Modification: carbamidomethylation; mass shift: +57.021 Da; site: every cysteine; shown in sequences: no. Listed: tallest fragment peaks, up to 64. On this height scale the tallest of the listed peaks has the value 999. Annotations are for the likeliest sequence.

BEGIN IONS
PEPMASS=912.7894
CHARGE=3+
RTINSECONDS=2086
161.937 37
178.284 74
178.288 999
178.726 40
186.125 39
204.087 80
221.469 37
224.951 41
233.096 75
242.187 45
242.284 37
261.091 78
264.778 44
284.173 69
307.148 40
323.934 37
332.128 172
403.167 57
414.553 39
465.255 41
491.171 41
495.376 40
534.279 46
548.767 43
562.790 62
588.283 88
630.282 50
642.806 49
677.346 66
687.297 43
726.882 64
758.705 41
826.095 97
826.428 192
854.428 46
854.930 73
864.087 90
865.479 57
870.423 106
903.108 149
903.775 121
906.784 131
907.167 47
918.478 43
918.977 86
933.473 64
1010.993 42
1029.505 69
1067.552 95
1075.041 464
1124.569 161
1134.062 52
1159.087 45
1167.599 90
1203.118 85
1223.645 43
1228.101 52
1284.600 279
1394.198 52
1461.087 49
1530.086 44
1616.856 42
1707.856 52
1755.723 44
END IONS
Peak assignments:
186.125 internal-GK
233.096 a2
261.091 b2
284.173 y2
332.128 b3
403.167 b4
534.279 y8++
562.790 y9++
588.283 b6
630.282 y4
642.806 y10++
677.346 b13++
726.882 b14++
826.095 y22+++
826.428 y22+++ M+1
854.428 y14++
854.930 y14++ M+1
906.784 precursor-H2O+++
918.478 y15++
918.977 y15++ M+1
933.473 b18++
1029.505 b10
1067.552 y8
1075.041 y18++
1124.569 y9
1134.062 b21++
1159.087 y20-NH3++
1167.599 y20++
1203.118 y21++
1284.600 y10
1707.856 y14
Match: MEAAGKPTDKPNLVCGPVQICWHK
Probability: 0.99
Molecular formula: C119H190N34O34S3; Theoretical neutral mass: 2735.3346 Da; Mass error: +4.3 ppm; Matched intensity: 53%; Bond coverage: 14 of 23

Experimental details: Species of origin: Escherichia coli. Sample conditions: fraction: peptide SEC fraction 7. Protease used: trypsin. Precursors were fragmented using HCD; instrument: Orbitrap Fusion Lumos.